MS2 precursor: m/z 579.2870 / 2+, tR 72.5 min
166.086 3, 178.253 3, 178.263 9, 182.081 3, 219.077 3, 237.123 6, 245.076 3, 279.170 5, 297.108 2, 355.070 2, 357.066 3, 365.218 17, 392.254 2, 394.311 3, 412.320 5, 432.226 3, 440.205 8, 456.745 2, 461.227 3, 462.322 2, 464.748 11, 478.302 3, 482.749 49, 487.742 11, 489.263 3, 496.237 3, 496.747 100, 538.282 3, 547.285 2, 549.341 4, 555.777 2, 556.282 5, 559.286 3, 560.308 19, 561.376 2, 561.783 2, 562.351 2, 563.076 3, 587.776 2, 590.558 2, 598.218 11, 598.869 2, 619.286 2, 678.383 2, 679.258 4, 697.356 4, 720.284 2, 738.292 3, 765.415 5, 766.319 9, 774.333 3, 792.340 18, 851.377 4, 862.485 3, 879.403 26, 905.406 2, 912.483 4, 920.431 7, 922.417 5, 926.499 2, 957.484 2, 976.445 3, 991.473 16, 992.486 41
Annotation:
- y1 +F, 166.086
- y2 +L, 279.170
- y3 +L, 392.254
- y7, 957.484
- b5, 619.286
- b6 +M[+15.9949], 766.319
- b7 +L, 879.403
- b7²⁺, 440.205
- b8 +L, 992.486
- b8²⁺, 496.747
- b8-H2O²⁺, 487.742
- prec-CH4SO²⁺, 547.285
What it could be:
1. AEDRFM[+15.9949]LLF (prob. 98%)
Molecular formula: C53H80N12O15S
Calculated monoisotopic mass: 1156.5587 Da
Cleavages seen: 5 of 8
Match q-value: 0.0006
Species: Homo sapiens
Precursor neutral mass: 1156.559 Da
Further peaks fit a co-eluting peptide: DEFSEAIKAF/2 at m/z 578.78, with y2 237.123, b2 245.076, y3 365.218, y4 478.302, y5 549.341, y6 678.383, b6 679.258, y7 765.415, b7 792.340, y8 912.483, b8 920.431, b9 991.473

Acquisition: Organism: Homo sapiens. Recorded for this sample: material: brain tumor tissue; clinical group: medulloblastoma; extract: HLA class I immunoprecipitation (W6/32). Digestion: none; peptides measured without protease treatment. The instrument in this experiment was Orbitrap Fusion Lumos; ions were fragmented by CID.